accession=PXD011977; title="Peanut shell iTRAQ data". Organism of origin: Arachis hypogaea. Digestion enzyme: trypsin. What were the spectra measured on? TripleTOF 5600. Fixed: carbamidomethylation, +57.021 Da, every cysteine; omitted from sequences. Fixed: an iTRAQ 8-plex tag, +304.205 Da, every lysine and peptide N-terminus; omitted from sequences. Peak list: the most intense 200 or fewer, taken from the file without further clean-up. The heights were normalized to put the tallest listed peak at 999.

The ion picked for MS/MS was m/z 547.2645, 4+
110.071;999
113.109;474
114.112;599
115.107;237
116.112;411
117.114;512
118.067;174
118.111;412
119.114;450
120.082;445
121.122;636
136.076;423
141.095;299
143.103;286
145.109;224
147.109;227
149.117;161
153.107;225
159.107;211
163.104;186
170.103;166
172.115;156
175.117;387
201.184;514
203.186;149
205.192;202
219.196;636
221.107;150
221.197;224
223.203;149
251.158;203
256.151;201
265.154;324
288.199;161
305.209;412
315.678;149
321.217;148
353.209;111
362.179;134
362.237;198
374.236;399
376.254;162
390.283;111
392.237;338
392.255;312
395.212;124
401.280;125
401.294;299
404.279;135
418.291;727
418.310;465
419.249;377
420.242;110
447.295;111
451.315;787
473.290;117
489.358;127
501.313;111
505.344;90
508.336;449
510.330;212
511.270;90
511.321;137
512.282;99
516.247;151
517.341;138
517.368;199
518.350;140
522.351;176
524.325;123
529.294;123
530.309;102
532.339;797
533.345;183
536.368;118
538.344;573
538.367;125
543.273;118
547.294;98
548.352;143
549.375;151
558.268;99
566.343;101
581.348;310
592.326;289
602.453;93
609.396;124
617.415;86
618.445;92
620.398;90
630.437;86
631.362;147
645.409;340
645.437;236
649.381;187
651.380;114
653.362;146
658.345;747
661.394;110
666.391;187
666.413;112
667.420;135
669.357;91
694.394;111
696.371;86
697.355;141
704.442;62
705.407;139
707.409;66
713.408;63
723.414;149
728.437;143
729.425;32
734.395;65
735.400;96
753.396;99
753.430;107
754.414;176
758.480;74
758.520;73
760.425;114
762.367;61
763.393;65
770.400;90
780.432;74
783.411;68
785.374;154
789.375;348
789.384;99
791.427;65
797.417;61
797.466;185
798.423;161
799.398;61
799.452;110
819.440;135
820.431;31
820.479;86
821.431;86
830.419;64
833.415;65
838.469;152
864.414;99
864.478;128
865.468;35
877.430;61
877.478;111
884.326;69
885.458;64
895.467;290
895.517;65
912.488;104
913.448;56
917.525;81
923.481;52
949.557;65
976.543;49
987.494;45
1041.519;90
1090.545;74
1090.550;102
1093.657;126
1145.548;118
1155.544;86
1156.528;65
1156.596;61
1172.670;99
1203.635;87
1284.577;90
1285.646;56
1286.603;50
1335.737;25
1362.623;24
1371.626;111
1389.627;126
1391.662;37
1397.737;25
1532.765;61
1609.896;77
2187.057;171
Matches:
1. SHEMLENEDMQHLLR [secure]
Formula: C84[13C]7H148N27[15N]O30S2 | Monoisotopic mass: 2185.0563 Da | Explained intensity: 32% | Bond coverage: 14 of 14 | Precursor neutral mass: 2185.029 Da
What each peak is: Imm-H = 110.071 | reporter ion = 113.109 | reporter ion = 114.112 | reporter ion = 115.107 | reporter ion = 116.112 | reporter ion = 117.114 | reporter ion = 118.111 | reporter ion = 119.114 | reporter ion = 121.122 | y1 = 175.117 | b2-H2O²⁺ = 256.151 | b2²⁺ = 265.154 | y2 = 288.199 | intact tag = 305.209 | b1 = 392.237 | b4²⁺ = 395.212 | y3 = 401.294 | a2 = 501.313 | b6²⁺ = 516.247 | b2 = 529.294 | y4 = 538.344 | y5-NH3 = 649.381 | b3 = 658.345 | y5 = 666.413 | y6-NH3 = 780.432 | b4 = 789.375 | y6 = 797.466 | y7-NH3 = 895.467 | y7 = 912.488 | y8 = 1041.519 | b7 = 1145.548 | y9 = 1155.544 | y9+i = 1156.528 | y10 = 1284.577 | b9-H2O = 1371.626 | b9 = 1389.627